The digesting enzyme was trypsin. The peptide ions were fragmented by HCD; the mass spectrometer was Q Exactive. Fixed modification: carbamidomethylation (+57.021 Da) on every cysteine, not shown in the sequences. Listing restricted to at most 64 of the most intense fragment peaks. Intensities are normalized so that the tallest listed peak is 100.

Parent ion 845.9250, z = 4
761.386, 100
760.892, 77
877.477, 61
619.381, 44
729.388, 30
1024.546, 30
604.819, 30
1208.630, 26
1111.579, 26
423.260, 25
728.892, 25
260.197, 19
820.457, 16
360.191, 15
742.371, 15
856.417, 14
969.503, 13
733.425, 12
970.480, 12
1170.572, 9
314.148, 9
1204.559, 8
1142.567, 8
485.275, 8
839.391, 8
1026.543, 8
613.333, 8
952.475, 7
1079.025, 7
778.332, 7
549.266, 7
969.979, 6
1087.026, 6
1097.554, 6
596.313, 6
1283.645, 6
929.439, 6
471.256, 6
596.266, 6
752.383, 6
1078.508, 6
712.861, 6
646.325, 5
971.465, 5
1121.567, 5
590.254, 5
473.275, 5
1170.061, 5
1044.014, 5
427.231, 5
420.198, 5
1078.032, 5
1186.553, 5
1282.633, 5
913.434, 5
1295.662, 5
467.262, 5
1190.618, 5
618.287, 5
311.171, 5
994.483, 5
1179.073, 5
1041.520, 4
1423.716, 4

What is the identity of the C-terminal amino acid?
Lysine, K.

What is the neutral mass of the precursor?
Mass (neutral) 3379.671 Da, computed as (m/z − 1.00728) × 4.

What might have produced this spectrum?
INKEQENIGAGQLNDKGEFSPSFGSNPVYLK - confident

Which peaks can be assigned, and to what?
877.477: y8
619.381: y5
1024.546: y9
604.819: y11++
1208.630: y11
1111.579: y10
423.260: y3
260.197: y2
820.457: y7
360.191: PVY internal
742.371: b6
856.417: b7
969.503: b8
733.425: y6
970.480: b18++ iso1
1170.572: b22-H2O++ iso1
314.148: GAGQ internal
1142.567: y21++
485.275: b4
839.391: b7-NH3
613.333: b5
952.475: b8-NH3
969.979: b18++
1087.026: b20++
1097.554: b10
1283.645: b12 iso1
471.256: LNDK internal
1078.508: b20-NH3++
712.861: y13-H2O++
590.254: PSFGSN internal
473.275: PVYL internal
1170.061: b22-H2O++
420.198: b7-NH3++
1078.032: b20-H2O++
1282.633: b12
1295.662: y12
467.262: b4-H2O
1190.618: y11-H2O
311.171: NPV internal
1179.073: b22++
1041.520: y19-NH3++

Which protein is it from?
GlcNAc-binding protein A (gbpA, B6EQB6), residues 273 to 303.

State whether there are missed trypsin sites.
Count: 2. Location: after K3 and K16.